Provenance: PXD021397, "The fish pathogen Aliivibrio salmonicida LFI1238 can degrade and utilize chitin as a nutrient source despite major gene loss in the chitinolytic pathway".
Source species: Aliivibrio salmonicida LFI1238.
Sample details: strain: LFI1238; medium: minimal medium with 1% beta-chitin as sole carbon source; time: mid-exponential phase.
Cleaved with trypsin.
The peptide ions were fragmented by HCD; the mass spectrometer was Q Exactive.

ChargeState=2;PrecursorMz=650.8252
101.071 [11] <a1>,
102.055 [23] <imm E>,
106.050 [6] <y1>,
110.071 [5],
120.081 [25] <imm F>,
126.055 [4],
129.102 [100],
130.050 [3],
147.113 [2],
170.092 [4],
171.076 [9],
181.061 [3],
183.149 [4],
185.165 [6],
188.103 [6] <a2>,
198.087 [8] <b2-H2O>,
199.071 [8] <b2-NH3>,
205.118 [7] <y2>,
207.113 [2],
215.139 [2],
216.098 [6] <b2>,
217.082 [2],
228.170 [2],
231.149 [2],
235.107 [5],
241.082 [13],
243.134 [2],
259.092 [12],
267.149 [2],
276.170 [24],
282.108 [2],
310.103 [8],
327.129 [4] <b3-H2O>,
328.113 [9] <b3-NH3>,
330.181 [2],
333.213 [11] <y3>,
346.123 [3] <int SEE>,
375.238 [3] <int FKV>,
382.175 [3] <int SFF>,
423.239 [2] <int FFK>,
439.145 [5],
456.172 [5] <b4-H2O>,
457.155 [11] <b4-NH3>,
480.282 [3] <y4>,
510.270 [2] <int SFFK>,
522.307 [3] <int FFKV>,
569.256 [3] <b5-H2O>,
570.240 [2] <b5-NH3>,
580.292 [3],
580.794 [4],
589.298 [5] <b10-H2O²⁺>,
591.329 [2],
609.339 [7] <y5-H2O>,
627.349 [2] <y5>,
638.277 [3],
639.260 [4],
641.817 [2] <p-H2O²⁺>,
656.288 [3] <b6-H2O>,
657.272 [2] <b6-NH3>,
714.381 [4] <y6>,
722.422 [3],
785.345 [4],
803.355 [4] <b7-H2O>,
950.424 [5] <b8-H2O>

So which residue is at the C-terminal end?
S (serine).

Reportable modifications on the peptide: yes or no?
Negative.

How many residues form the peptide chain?
A total of 11 residues.

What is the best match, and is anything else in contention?
QSEELSFFKVS [99%]

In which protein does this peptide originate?
Methyl-accepting chemotaxis protein (VSAL_II0170, B6EQF2), residues 533 to 543.

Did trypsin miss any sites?
Yes; the enzyme missed 1, after K9.

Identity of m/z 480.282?
m/z 480.282 corresponds to y4, i.e. the last 4 residues (FKVS), charge 1+.